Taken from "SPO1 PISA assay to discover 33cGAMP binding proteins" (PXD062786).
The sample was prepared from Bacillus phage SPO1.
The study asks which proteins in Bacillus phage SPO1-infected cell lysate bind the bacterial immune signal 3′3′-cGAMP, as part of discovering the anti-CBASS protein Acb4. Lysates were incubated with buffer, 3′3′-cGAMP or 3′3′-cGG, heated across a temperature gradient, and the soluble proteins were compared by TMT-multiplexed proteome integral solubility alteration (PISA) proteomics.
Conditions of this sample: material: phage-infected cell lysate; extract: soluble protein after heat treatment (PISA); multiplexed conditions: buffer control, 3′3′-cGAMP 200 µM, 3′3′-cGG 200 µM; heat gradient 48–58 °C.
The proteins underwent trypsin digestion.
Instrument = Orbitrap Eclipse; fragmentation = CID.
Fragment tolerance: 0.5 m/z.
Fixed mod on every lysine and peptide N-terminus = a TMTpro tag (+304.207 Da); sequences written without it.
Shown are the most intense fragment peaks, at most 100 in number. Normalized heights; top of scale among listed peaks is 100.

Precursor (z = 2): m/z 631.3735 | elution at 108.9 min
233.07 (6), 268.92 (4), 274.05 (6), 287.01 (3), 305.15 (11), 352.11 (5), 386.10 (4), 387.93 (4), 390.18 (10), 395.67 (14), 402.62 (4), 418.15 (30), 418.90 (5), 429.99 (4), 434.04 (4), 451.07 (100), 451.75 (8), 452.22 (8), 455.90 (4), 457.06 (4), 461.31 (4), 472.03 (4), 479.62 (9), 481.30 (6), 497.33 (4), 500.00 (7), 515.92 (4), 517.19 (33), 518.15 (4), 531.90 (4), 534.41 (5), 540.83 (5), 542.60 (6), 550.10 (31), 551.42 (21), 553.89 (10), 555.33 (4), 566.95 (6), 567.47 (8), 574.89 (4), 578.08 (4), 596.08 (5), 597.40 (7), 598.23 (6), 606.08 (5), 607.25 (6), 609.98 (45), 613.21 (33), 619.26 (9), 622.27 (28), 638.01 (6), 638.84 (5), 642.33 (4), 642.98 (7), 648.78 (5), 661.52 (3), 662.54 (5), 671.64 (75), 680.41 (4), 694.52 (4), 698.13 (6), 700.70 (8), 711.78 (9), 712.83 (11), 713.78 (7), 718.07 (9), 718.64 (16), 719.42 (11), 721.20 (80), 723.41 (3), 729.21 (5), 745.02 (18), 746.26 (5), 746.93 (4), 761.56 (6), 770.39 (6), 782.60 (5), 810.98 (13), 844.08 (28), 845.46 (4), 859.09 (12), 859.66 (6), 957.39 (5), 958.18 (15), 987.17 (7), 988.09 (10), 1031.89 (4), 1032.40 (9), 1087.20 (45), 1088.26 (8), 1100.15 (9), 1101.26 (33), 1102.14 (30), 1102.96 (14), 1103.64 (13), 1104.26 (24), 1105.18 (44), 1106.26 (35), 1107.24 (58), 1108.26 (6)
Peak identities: y(7) 844.08, b(1) 418.15, b(5) 859.09, b(6) 958.18, b(7) 1087.20, b(2) or y(4) 517.19, y(6) or b(4) 745.02, prec-H2O++ 622.27, b(7) isotope 1088.26
Sequence: LVDLNVER, strong, 90%
Molecular formula: C49[13C]7H97N13[15N]2O17
Backbone bonds with an ion: 4 of 7
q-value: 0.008